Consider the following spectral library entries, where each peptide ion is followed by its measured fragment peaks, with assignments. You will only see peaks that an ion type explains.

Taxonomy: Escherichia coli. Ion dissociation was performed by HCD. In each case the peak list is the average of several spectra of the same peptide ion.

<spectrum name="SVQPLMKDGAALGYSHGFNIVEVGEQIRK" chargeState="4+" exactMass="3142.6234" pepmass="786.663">
<masses>1180.619 1158.090 1057.606 1044.028 1023.549 987.488 967.008 958.537 943.837 938.496 856.963 829.503 730.425 673.401 638.337 529.312 415.251 315.169 245.131 226.120 217.136</masses>
<heights>18 20 35 45 19 61 47 93 87 29 21 50 100 18 29 21 22 39 23 30 18</heights>
<assignment>"y22^2" "b22^2" "y9" "b20^2" "y18^2" "b19^2" "y17^2" "y8" "y26^3" "y16^2" "y15^2" "y7" "y6" "y5" "b6-H2O" "y9^2" "y7^2" "b3" "int(LM)" "int(QP)" "int(LM-CO)"</assignment>
</spectrum>
Certainty: high

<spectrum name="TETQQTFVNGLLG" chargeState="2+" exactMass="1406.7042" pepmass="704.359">
<masses>1106.505 917.436 818.377 689.312 588.268 332.146 285.156 271.140 231.097 213.087 203.103 189.124 171.113 120.081</masses>
<heights>19 10 14 10 15 10 33 11 35 9 19 59 21 100</heights>
<assignment>"b10" "b8-H2O" "b7-H2O" "b6" "b5" "b3" "int(NGL)" "int(VNG)" "b2" "b2-H2O" "a2" "y2" "y2-H2O" "imm F"</assignment>
</spectrum>
Certainty: high

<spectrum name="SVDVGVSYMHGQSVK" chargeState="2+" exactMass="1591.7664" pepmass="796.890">
<masses>1406.672 1291.647 1192.582 1036.489 786.391 655.352 637.337 596.793 518.294 481.207 458.226 440.214 343.198 302.135 284.125 272.125 187.108 169.098 159.113 147.113 136.076 130.087 129.103</masses>
<heights>9 10 47 50 20 39 9 8 33 15 20 25 8 100 9 21 83 11 95 28 9 18 32</heights>
<assignment>"y13" "y12" "y11" "y9" "y7" "y6" "y6-H2O" "y11^2" "y5" "int(VSYM)" "b5" "b5-H2O" "int(VGVS)" "b3" "b3-H2O" "int(DVG)" "b2" "b2-H2O" "a2" "y1" "imm Y" "y1-NH3" "y1-H2O"</assignment>
</spectrum>
Certainty: high

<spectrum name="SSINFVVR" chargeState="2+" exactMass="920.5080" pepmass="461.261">
<masses>747.444 634.360 617.341 521.328 520.318 373.251 274.185 270.144 228.133 201.122 175.118 175.070 173.127 147.076 120.080</masses>
<heights>33 100 9 11 33 18 17 10 8 13 21 15 14 12 12</heights>
<assignment>"y6" "y5" "y5-NH3" "y4 13C" "y4" "y3" "y2" "b3-H2O" "int(IN)" "int(SI)" "y1" "b2" "int(SI-CO)" "a2" "imm F"</assignment>
</spectrum>
Certainty: high